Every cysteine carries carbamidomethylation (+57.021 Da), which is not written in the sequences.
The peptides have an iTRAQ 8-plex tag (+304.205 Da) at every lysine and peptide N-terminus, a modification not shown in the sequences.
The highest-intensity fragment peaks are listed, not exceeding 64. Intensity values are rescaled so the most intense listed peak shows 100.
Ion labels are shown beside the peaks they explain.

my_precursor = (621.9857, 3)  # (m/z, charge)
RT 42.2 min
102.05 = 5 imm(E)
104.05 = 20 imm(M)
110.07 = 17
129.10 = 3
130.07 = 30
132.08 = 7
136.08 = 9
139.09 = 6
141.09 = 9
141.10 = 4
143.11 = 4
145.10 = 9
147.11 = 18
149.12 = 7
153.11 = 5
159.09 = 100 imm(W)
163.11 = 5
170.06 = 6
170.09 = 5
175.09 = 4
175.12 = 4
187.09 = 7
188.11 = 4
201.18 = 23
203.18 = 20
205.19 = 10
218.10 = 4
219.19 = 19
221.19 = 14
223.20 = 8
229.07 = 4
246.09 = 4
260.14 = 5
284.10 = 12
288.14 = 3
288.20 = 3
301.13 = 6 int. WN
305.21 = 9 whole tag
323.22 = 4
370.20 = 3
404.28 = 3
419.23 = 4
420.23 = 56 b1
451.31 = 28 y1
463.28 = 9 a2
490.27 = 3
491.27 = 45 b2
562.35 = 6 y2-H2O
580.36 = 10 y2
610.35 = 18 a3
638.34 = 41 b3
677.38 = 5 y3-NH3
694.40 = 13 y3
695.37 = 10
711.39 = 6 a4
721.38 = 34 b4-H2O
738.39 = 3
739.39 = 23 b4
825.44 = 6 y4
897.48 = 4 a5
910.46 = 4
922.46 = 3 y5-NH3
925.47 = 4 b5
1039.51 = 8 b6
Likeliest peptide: DAFTWNMNEK
Conf.: very strong, 99%
Elemental formula: C69[13C]14H126N20[15N]2O24S
Monoisotopic mass: 1862.9446 Da
Mass error: -5.0 ppm
Intensity explained: 58%
Precursor neutral mass: 1862.935 Da
Order taken from the database: none

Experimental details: Species: Capra hircus. Sample details: strain: Anhui white goat; material: ovary; itraq mix: prepubertal and pubertal ovaries. Proteins were proteolysed with trypsin. Data were collected on Q Exactive HF.